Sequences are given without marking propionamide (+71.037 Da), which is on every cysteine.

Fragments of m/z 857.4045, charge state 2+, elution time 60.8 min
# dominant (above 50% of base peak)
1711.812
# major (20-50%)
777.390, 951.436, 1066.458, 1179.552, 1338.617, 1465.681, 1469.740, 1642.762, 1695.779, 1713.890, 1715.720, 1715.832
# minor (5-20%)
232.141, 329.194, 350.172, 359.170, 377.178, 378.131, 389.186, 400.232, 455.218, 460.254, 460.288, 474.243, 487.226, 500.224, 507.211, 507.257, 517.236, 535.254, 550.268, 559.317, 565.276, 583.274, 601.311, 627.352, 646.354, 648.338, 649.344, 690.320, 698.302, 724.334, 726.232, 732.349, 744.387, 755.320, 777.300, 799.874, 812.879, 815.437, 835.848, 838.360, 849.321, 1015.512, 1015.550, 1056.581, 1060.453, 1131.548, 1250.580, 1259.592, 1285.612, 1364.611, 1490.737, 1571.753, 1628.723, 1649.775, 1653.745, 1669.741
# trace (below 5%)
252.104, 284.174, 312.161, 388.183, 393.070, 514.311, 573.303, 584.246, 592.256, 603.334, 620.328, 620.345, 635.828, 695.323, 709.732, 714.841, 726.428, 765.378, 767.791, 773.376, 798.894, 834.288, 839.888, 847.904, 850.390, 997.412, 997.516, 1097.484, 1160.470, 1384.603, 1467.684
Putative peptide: FTQSALDCMSVEVGR
Conf.: 0.99
Other contenders: n/a
Formula: C71H116N20O25S2; Precursor mass error: +4.8 ppm; Matched intensity: 27%; Backbone bonds with an ion: 11 of 14; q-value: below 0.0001; Measured neutral mass: 1712.794 Da
Ions assigned:
232.141,y2
460.254,y4
559.317,y5
646.354,y6
777.390,y7
951.436,y8
1066.458,y9
1179.552,y10
1250.580,y11
1465.681,y13
377.178,b3
535.254,b5
648.338,b6
724.334,y13-H2O 2+
359.170,b3-H2O
517.236,b5-H2O
507.257,a5
620.345,a6
388.183,internal TQSA

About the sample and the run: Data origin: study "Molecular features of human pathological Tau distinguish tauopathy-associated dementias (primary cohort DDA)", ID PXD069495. Source species: Homo sapiens. Experimental condition: material: cerebral cortex; clinical group: Alzheimer disease; extract: sarkosyl-insoluble fraction. The protease here was trypsin. Spectrometer: timsTOF Pro.